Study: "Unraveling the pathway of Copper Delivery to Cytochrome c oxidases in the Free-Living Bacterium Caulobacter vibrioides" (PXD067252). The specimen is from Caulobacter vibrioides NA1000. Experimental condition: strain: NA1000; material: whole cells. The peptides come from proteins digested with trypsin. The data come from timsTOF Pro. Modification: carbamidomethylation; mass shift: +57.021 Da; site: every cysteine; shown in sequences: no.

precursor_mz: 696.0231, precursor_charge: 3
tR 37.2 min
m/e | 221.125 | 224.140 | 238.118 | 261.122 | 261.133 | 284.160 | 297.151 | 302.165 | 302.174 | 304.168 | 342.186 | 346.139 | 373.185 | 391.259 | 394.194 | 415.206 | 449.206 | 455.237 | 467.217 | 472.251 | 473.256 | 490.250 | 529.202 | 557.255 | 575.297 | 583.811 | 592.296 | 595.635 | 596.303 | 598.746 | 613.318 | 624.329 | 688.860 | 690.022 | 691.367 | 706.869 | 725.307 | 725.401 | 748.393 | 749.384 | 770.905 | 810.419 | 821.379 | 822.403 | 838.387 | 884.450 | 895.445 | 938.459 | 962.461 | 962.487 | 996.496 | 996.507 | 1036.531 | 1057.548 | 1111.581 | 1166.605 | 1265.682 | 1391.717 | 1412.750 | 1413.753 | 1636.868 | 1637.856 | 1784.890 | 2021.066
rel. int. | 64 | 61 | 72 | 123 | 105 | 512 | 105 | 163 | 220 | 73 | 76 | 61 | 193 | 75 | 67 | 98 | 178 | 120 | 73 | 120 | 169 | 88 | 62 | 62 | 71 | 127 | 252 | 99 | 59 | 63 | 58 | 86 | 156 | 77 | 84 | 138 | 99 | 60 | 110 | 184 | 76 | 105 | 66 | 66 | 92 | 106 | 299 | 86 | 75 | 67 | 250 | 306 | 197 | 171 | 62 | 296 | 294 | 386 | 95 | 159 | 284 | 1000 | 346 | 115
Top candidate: STIM[Oxidation]PQFVGLTFGVHNGHK - confident
Modifications: oxidation on M4
Formula: C94H144N26O26S
Monoisotopic mass: 2085.0466 Da
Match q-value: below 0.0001
Source protein: Small ribosomal subunit protein uS19 (rpsS, B8H4D8)
Observed mass: 2085.047 Da
Residues whose order the peaks leave open: S1-I3, G9-L10, N16-K19
Fragment assignments: 455.24 y4 | 592.30 y5 | 691.37 y6 | 748.39 y7 | 895.45 y8 | 996.50 y9 | 1166.61 y11 | 583.81 y11++ | 1265.68 y12 | 1412.75 y13 | 706.87 y13++ | 770.91 y14++ | 1637.86 y15 | 1784.89 y16 | 595.64 y16+++ | 302.17 b3 | 449.21 b4 | 821.38 b7 | 490.25 y9-NH3++ | 575.30 y11-NH3++ | 624.33 y12-H2O++ | 810.42 y15-H2O++ | 884.45 y16-NH3++ | 284.16 b3-H2O | 690.02 precursor-H2O+++ | 304.17 int. FVG | 373.19 int. PQF | 1413.75 y13 isotope